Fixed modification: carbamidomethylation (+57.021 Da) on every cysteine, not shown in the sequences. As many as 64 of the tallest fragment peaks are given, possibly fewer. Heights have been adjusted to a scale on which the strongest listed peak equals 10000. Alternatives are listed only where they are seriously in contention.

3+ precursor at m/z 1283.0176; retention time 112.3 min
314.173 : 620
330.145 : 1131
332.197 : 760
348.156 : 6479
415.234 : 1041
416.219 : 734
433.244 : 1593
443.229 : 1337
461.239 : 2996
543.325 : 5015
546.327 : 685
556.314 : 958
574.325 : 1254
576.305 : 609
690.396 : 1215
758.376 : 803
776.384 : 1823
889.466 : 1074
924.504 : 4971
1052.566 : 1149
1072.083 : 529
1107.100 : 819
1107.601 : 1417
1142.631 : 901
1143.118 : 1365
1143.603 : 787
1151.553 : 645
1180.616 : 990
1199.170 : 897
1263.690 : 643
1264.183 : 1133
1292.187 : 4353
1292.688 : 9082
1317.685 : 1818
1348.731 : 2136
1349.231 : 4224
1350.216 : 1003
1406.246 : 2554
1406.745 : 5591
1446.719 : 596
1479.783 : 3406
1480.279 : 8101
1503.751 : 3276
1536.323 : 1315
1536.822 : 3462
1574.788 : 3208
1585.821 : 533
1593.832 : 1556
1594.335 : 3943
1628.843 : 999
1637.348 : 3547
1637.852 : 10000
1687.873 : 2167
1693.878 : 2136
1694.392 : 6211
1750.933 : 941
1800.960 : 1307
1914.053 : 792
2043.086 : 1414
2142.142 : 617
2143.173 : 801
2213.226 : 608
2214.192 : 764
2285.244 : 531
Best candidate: EAFILSDLFDIGELAAVELLLAGEHQQPHFPGLTR
Confidence in the match: confident
Runners-up: n/a
Formula: C177H272N44O52 | Monoisotopic mass: 3845.9992 Da | Share of listed intensity explained: 93% | Bond coverage: 27 of 34 | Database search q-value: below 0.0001 | Species: Homo sapiens | Order taken from the database: E1-F3, P28-H29, P31-R35
Marked peaks: 1637.85 y30(2+)+i; 1292.69 y24(2+)+i; 1480.28 y27(2+)+i; 348.16 b3; 1694.39 y31(2+)+i; 1406.75 y26(2+)+i; 543.33 y5; 924.50 y8; 1292.19 y24(2+); 1349.23 y25(2+)+i; 1594.34 y29(2+)+i; 1637.35 y30(2+); 1536.82 y28(2+)+i; 1479.78 y27(2+); 1503.75 y13; 1574.79 y14; 461.24 b4; 1406.25 y26(2+); 1687.87 y15; 1348.73 y25(2+); 1693.88 y31(2+); 776.38 b7; 1317.69 y11; 433.24 a4; 1593.83 y29(2+); 1107.60 y20(2+)+i; 2043.09 y18; 443.23 b4-18; 1536.32 y28(2+); 1800.96 y16; 574.33 b5; 690.40 y6; 1052.57 y9; 1264.18 y23(2+)+i; 330.15 b3-18; 889.47 b8; 415.23 internal FPGL; 1628.84 y30-17(2+); 1180.62 y10; 556.31 b5-18; 1142.63 y21(2+); 1199.17 y22(2+); 1107.10 y20(2+); 758.38 b7-18; 1914.05 y17; 332.20 internal AFI; 546.33 a5; 1151.55 b10; 1263.69 y23(2+); 314.17 internal ELA; 2142.14 y19; 1446.72 y12

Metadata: Sample organism: Homo sapiens. Experimental condition: material: anti-Flag immunoprecipitate from whole-cell lysate; extract: Flag affinity pull-down, SDS-PAGE gel bands. For digestion, trypsin was used. Recorded with HCD fragmentation (instrument: Q Exactive HF).